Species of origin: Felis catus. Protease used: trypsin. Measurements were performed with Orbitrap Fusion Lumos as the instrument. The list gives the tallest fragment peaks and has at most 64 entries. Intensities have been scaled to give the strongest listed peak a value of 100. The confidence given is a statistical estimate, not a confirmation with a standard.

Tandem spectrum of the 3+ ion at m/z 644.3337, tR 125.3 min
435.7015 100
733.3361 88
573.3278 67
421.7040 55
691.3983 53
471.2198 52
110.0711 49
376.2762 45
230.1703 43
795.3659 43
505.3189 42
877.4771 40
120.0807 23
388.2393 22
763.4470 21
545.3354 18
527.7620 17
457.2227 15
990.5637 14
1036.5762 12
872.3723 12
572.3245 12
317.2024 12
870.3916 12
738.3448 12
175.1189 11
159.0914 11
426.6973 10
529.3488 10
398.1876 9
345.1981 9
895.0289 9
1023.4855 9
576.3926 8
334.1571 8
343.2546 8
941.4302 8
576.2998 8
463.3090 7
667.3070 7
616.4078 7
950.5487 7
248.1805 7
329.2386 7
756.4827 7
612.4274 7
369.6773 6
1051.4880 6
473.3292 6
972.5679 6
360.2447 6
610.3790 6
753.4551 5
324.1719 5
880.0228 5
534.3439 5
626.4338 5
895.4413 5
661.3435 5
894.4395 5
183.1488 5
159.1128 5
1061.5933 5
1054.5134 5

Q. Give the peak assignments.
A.
m/z 376.2762: y1 +K(+229.16)
m/z 505.3189: y2 +E
m/z 691.3983: y3 +W
m/z 877.4771: y4 +W
m/z 990.5637: y5 +L
m/z 1061.5933: y6 +A
m/z 345.1981: b1 +(+229.16)-D
m/z 733.3361: b4 +WSD
m/z 870.3916: b5 +H
m/z 435.7015: b5 2+
m/z 941.4302: b6 +A
m/z 471.2198: b6 2+
m/z 1054.5134: b7 +L
m/z 527.7620: b7 2+
m/z 426.6973: b5-H2O 2+
m/z 317.2024: a1
m/z 110.0711: immonium H
m/z 159.0914: immonium W
m/z 230.1703: intact tag

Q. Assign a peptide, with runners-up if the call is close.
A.
1. (+229.16)-DWSDHALWWEK(+229.16) 0.99
Likely co-fragmented peptide: (+229.16)-GYGC(+57.02)AGVSSVAYGLLAR/3 at m/z 644.01, with y1 175.1189, y5 529.3488, b4 667.3070, b5 738.3448, y7 763.4470, b6 795.3659, b7 894.4395, y10 1036.5762